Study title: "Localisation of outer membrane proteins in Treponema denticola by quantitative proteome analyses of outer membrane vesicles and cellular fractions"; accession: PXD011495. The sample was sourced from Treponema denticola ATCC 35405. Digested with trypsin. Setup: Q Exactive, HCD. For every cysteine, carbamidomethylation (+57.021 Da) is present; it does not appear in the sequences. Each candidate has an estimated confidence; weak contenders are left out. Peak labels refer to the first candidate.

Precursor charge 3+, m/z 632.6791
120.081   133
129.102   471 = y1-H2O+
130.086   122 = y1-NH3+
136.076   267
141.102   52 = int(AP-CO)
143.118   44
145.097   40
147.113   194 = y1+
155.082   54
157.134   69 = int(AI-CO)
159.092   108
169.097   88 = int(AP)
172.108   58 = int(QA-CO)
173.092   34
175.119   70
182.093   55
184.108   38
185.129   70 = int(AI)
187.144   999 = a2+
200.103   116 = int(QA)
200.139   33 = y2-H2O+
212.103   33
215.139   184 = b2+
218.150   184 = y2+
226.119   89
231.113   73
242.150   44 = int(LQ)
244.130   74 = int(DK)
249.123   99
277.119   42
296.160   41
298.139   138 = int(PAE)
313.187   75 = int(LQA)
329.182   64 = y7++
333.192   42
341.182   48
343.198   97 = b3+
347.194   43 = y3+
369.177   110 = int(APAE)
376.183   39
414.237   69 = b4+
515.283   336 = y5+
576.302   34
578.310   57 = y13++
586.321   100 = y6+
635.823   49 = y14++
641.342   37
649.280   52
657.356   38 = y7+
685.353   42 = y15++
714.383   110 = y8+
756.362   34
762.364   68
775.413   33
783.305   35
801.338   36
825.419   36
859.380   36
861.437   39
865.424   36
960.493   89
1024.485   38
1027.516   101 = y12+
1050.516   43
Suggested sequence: TLQAIVDKGGAQGAAPAEAK
Match probability: 99%
Modifications: none | Chemical formula: C81H138N24O28 | Precursor error: +2.2 ppm | Backbone bonds with an ion: 14 of 19 | From protein: Large ribosomal subunit protein uL10 (rplJ, Q73JJ5) | Residues the ladder does not order: T1-L2, G9-Q12, P16-A17